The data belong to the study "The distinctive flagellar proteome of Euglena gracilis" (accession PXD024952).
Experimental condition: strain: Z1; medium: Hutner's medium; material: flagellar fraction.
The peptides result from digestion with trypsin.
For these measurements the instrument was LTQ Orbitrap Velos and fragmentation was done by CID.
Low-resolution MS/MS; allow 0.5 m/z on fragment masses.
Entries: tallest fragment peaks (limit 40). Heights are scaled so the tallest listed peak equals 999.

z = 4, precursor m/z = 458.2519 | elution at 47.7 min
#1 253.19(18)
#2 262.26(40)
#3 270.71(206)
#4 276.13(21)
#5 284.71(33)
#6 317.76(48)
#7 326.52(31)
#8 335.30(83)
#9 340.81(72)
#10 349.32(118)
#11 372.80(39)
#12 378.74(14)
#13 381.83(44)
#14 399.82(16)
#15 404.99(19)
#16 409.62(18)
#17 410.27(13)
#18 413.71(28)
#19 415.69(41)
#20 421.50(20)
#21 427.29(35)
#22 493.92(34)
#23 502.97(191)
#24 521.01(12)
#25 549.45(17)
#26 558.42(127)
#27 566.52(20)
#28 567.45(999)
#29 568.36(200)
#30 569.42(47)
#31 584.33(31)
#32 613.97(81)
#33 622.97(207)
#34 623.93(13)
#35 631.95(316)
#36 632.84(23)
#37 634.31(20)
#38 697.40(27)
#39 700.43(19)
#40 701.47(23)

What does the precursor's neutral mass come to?
Evaluating 4 × (m/z − 1.00728) gives 1828.978 Da.

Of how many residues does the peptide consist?
It contains 15 residues.

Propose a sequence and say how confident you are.
LRANIEEELQMLKDK
Confidence in the match: confident, 99%

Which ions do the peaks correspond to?
| m/z | ion |
|---|---|
| 262.26 | y2 |
| 284.71 | b5 2+ |
| 317.76 | y5 2+ |
| 349.32 | b6 2+ |
| 381.83 | y6 2+ |
| 413.71 | b7 2+ |
| 502.97 | y8 2+ |
| 558.42 | y9-H2O 2+ |
| 567.45 | y9 2+ |
| 622.97 | y10-H2O 2+ |
| 631.95 | y10 2+ |
| 697.40 | b6 |

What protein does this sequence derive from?
Paraflagellar rod protein PR40 (O81156), residues 231 to 245.

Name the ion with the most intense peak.
The ion observed at m/z 567.45 is y9 2+. It represents the last 9 residues (EELQMLKDK), charge 2+.

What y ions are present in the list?
y2, y5, y6, y8, y9 and y10.

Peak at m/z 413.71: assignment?
Peak at m/z 413.71, assigned b7 2+: the first 7 residues (LRANIEE), charge 2+.